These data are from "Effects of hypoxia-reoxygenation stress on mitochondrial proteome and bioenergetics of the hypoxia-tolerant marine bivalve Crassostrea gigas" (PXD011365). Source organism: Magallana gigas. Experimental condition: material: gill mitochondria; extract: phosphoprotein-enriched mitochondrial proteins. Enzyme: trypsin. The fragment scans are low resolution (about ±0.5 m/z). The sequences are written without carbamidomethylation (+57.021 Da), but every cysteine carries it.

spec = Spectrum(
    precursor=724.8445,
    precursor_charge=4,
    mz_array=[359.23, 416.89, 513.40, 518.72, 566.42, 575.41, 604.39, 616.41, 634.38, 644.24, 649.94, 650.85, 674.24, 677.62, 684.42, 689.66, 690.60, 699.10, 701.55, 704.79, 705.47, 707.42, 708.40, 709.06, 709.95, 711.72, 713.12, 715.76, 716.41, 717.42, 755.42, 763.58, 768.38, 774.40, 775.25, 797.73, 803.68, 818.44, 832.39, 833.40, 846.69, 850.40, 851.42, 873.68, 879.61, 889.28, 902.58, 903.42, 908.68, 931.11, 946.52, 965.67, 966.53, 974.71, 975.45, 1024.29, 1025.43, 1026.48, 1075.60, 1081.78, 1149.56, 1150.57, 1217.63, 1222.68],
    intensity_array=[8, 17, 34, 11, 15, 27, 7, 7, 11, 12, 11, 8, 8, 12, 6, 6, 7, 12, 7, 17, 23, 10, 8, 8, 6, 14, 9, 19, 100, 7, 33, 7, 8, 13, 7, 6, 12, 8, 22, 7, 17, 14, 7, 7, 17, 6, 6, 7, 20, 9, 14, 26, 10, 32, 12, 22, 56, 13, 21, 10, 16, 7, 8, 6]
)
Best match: VKNEMLTSLQTHFTDDSVDTGSEVSR (90%)
Modified residues: none; Elemental formula: C120H194N34O47S; Precursor mass error: -2.3 ppm; Bonds covered: 7 of 25; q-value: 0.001; Neutral mass: 2895.349 Da; Residues the ladder does not order: V1-S8, L9-F13, T14-D16, G21-R26
Annotation:
ion	m/z
b20+++	755.42
b17++	974.71
b17-H2O++	965.67
y8-H2O	832.39
b18++	1024.29
y8	850.40
y6	634.38
y10++	518.72
b19++	1081.78
b16++	931.11
a11	1217.63
b8	903.42
y6-H2O	616.41
y8 13C	851.42
y13++	684.42